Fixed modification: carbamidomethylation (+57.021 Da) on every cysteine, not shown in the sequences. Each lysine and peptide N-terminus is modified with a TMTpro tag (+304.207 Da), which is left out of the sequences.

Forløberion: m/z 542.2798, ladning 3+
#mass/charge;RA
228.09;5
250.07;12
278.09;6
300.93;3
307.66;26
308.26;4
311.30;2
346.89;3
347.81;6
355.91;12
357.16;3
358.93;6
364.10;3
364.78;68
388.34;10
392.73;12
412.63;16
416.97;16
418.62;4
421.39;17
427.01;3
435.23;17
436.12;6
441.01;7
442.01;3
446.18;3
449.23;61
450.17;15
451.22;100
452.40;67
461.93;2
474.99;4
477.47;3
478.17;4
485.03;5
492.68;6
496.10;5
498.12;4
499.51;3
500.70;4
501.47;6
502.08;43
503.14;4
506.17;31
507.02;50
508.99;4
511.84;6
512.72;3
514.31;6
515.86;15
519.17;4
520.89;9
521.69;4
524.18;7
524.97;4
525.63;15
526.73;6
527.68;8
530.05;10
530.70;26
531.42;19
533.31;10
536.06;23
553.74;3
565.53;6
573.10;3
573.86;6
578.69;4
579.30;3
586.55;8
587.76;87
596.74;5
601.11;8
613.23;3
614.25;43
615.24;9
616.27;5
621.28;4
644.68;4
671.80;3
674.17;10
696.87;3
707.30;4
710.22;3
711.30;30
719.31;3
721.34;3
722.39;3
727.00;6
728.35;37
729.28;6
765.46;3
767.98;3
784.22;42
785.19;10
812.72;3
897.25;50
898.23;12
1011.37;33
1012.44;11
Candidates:
- M(+15.99)DCGGGIYK (weak)
- M(+15.99)DCGGGYIK (very weak)
The peaks leave doubt about the order of one residue pair.
Precursor neutral mass: 1623.818 Da
Explained peaks (top candidate):
307.66 → y2++
392.73 → b4++ or y4++
421.39 → y5++ or b5++
451.22 → y1
506.17 → b7++
530.05 → y7++
587.76 → b8++ or y8++
614.25 → y2
615.24 → y2 M+1
784.22 → b4
785.19 → b4 M+1
1011.37 → b7
1012.44 → b7 M+1

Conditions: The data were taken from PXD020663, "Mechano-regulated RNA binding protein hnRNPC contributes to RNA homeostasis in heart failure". Organism(s): Homo sapiens. The digest was prepared with trypsin. MS2 spectra: CID, acquired on Orbitrap Fusion Lumos. Fragment tolerance: 0.5 m/z.